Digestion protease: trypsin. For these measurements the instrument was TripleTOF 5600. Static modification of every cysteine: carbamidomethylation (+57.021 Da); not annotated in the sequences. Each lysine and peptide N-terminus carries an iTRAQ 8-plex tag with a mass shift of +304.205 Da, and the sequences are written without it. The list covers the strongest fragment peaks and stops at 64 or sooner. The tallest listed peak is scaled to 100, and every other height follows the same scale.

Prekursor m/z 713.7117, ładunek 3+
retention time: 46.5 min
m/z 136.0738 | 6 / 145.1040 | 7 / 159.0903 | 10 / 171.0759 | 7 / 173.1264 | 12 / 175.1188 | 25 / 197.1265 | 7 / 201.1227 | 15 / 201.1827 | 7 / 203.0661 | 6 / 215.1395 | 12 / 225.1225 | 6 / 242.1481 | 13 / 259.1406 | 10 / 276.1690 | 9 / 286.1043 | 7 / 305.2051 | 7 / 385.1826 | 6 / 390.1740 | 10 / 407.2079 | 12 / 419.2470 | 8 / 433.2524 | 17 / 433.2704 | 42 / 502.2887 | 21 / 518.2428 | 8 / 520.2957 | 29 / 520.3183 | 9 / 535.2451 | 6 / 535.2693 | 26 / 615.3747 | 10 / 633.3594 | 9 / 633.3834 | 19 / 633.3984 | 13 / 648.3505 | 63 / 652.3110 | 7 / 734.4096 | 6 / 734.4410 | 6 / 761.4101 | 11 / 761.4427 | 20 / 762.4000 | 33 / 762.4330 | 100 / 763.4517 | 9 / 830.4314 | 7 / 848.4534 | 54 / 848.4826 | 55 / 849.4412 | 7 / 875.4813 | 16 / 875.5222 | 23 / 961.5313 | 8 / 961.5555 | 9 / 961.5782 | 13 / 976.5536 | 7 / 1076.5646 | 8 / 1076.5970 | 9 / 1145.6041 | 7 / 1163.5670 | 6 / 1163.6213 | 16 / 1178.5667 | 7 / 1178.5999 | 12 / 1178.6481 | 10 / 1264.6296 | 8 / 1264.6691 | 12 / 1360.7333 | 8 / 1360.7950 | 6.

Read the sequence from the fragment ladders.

From precursor m/z 713.7117 and charge 3+, the neutral mass comes to 2138.113 Da.

y series | from C-terminus | start H2O + H+ (19.018):
y1 175.1188: +156.1010 = R
y2 276.1690: +101.0502 = T
y3 407.2079: +131.0389 = M
y4 535.2693: +128.0614 = Q
y5 648.3505: +113.0812 = L/I
y6 761.4427: +113.0922 = L/I
y8 961.5555: +200.1128 = a mass that would fit L/I + S, or T + V
y9 1076.5646: +115.0091 = D
The whole peptide (MH+) lies 1062.56 above the last y ion, matching a stretch that the mass alone does not identify

b series, N-terminal residue first, counted from a proton (1.007):
b1 433.2704: +432.2631 = Q with the terminal +304.21
b2 520.2957: +87.0253 = S
b3 633.3834: +113.0877 = L/I
b4 762.4330: +129.0496 = E
b5 875.5222: +113.0892 = L/I
b6 976.5536: +101.0314 = T
b8 1178.5999: +202.0463 = a mass that would fit D + S

b 976.5536 plus y 1076.5646 differs from the neutral mass plus two protons by 87.01 = S

Partial sequence: QSLELTSD[200.1128]LLQMTR. L stands for leucine or isoleucine, which have the same mass.

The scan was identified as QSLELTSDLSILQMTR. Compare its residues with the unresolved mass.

200.1128 = LS (calculated 200.116)
The whole peptide comes to 2138.156 Da, against 2138.113 measured.

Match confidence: firm
What each peak is: 175.1188 (y1), 276.1690 (y2), 407.2079 (y3), 535.2693 (y4), 648.3505 (y5), 761.4427 (y6), 848.4534 (y7), 961.5555 (y8), 1076.5646 (y9), 1163.6213 (y10), 1264.6691 (y11), 433.2704 (b1), 520.2957 (b2), 633.3834 (b3), 762.4330 (b4), 875.5222 (b5), 976.5536 (b6), 1178.5999 (b8), 259.1406 (y2-NH3), 390.1740 (y3-NH3), 518.2428 (y4-NH3), 1145.6041 (y10-H2O), 502.2887 (b2-H2O), 615.3747 (b3-H2O), 1360.7333 (b10-H2O), 734.4410 (a4), 201.1227 (SL internal), 203.0661 (SD internal), 215.1395 (LT internal), 242.1481 (LQ internal)